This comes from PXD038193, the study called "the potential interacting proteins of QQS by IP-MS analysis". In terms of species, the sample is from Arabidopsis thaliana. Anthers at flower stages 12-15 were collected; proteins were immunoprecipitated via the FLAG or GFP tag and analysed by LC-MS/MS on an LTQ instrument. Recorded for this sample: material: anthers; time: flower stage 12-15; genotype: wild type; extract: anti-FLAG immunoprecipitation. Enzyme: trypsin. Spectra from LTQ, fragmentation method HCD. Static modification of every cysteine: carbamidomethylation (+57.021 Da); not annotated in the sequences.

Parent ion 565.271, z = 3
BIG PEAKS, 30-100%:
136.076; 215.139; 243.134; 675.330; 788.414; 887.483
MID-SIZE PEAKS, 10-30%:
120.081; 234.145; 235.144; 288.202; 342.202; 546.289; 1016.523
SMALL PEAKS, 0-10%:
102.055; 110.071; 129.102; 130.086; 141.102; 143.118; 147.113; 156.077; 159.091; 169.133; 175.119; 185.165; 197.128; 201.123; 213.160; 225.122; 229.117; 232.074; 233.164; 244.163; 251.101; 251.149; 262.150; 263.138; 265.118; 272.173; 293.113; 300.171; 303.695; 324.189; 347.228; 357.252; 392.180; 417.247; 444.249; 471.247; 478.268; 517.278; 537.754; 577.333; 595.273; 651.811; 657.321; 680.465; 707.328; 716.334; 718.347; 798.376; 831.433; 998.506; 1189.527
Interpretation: VYEIDGGDHMVMLSK - near certain
Modified residues: none
Intensity explained: 23%
Backbone bonds with an ion: 9 of 14
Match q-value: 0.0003
Matched peaks:
mz,ion
147.113,y1
234.145,y2
347.228,y3
478.268,y4
577.333,y5
537.754,y10++
1189.527,y11
595.273,y11++
651.811,y12++
716.334,y13++
263.138,b2
392.180,b3
129.102,y1-H2O
130.086,y1-NH3
707.328,y13-H2O++
235.144,a2
102.055,imm. E
110.071,imm. H
136.076,imm. Y